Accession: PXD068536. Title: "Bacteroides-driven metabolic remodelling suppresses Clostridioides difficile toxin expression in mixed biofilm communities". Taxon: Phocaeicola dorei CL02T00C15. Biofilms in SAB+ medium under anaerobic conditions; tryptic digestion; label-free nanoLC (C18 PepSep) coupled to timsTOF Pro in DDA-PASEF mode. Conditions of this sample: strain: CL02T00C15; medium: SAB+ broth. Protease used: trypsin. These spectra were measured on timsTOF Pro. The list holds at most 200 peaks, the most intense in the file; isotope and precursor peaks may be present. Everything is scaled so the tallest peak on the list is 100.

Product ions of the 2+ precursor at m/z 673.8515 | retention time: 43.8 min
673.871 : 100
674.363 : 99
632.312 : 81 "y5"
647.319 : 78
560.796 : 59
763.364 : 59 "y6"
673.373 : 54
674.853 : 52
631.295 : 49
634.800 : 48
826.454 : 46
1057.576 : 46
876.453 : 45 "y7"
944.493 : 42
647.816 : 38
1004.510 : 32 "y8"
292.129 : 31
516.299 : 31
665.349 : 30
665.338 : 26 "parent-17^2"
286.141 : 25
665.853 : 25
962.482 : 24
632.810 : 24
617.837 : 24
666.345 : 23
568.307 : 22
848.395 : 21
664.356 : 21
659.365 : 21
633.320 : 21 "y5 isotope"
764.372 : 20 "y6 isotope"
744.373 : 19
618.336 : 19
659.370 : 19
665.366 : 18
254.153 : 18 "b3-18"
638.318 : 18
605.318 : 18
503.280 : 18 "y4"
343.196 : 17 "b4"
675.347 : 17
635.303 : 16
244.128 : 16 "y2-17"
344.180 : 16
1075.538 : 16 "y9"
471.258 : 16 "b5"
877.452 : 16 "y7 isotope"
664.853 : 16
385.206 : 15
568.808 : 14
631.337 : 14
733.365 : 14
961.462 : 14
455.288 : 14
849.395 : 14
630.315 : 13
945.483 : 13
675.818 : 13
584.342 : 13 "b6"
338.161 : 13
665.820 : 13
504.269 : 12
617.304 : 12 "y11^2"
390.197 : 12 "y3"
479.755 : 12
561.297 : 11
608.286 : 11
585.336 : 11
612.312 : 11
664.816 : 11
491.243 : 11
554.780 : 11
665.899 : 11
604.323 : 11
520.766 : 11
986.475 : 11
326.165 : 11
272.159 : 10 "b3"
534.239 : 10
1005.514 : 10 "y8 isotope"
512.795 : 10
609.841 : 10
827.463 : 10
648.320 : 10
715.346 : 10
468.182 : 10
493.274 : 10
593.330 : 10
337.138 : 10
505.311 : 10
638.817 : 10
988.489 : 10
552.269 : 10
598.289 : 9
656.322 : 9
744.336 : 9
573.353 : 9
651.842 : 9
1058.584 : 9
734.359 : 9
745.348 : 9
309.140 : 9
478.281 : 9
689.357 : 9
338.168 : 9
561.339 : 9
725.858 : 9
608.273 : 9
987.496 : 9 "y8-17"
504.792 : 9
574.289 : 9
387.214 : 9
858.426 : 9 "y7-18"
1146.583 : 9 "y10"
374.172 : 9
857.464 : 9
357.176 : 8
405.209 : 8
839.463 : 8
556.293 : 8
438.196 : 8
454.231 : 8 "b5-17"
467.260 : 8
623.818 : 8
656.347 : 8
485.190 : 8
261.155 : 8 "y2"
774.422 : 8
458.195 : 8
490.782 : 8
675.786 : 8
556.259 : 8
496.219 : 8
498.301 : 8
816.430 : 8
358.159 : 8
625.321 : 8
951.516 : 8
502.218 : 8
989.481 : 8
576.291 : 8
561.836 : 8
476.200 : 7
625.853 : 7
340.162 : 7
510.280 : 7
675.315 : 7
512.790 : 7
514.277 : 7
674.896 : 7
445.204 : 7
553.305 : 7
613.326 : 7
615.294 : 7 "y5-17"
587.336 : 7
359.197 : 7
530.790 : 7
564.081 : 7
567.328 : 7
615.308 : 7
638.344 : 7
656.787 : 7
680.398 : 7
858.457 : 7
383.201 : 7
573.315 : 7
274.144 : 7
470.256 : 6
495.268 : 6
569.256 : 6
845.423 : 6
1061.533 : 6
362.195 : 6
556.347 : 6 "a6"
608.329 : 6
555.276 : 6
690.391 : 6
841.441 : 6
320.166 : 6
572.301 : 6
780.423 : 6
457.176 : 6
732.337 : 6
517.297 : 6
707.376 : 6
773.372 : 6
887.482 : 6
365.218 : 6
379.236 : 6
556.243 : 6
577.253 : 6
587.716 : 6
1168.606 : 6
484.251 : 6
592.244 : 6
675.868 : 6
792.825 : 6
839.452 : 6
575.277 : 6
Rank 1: LSAAQLMELENK
Reliability: confident, 99%
Elemental formula: C57H99N15O20S; Monoisotopic mass: 1345.6912 Da; Explained intensity: 18%; Cleavages seen: 10 of 11; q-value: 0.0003; Protein match: ornithine aminotransferase (rocD, A0A076IMV9); Protein positions: 5-16; Species: Phocaeicola dorei; Neutral mass: 1345.688 Da; Stretches of unproven order: N11-K12